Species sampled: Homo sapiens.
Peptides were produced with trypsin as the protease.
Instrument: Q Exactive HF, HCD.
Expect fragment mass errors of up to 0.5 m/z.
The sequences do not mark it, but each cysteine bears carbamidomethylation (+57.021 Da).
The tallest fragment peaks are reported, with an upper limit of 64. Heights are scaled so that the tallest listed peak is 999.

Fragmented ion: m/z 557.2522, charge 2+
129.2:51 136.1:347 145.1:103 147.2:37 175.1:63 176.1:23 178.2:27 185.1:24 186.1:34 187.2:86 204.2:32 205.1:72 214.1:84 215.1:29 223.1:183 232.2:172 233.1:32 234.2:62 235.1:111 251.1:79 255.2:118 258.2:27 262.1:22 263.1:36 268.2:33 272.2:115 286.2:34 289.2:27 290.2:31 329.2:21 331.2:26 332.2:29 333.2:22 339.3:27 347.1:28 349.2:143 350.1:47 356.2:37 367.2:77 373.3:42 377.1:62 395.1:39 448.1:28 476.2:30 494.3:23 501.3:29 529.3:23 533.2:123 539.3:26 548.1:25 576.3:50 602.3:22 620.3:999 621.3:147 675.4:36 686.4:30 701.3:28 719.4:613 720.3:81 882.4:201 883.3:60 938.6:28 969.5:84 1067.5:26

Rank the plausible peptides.
1. SGSYVSCTPR	almost certain, 99%

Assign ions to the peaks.
136.1: imm(Y), 145.1: b2, 175.1: y1, 204.2: a3, 214.1: b3-H2O, 232.2: b3, 255.2: y2-NH3, 272.2: y2, 356.2: y3-NH3, 367.2: a4, 373.3: y3, 377.1: b4-H2O, 395.1: b4, 476.2: b5-H2O, 494.3: b5, 533.2: y4, 602.3: y5-H2O, 620.3: y5, 621.3: y5 isotope, 701.3: y6-H2O, 719.4: y6, 720.3: y6 isotope, 882.4: y7, 883.3: y7 isotope, 969.5: y8

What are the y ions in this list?
y1, y2, y3, y4, y5, y6, y7 and y8.

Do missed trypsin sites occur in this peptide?
No.

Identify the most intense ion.
That peak, m/z 620.3, is y5: the last 5 residues (SCTPR), charge 1+.